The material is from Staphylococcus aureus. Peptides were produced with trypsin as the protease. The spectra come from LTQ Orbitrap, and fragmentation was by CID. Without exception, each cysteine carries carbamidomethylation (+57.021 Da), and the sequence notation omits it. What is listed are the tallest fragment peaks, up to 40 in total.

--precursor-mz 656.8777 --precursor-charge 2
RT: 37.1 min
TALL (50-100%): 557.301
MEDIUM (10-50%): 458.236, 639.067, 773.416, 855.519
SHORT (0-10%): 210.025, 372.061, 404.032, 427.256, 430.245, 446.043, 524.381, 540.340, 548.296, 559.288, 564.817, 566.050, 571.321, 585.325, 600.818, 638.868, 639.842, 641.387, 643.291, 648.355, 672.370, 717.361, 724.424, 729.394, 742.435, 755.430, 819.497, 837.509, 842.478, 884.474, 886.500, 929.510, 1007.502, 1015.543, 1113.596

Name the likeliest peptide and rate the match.
ALLEITTLPEGR (high)

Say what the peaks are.
458.236 (y4), 855.519 (b8), 773.416 (y7), 837.509 (b8-H2O), 672.370 (y6), 571.321 (y5), 540.340 (b5), 886.500 (y8), 742.435 (b7), 641.387 (b6), 724.424 (b7-H2O), 1015.543 (y9), 427.256 (b4), 564.817 (y10++)

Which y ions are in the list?
y4, y5, y6, y7, y8, y9 and y10.

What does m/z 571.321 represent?
The peak at m/z 571.321 is the ion y5, which here means the last 5 residues (LPEGR), charge 1+.

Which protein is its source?
Acetyltransferase AcuA, acetyl-CoA synthetase inhibitor (acuA, A0A380E488), residues 51 to 62 (shared; other genes: 5).

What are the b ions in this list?
b4, b5, b6, b7 and b8.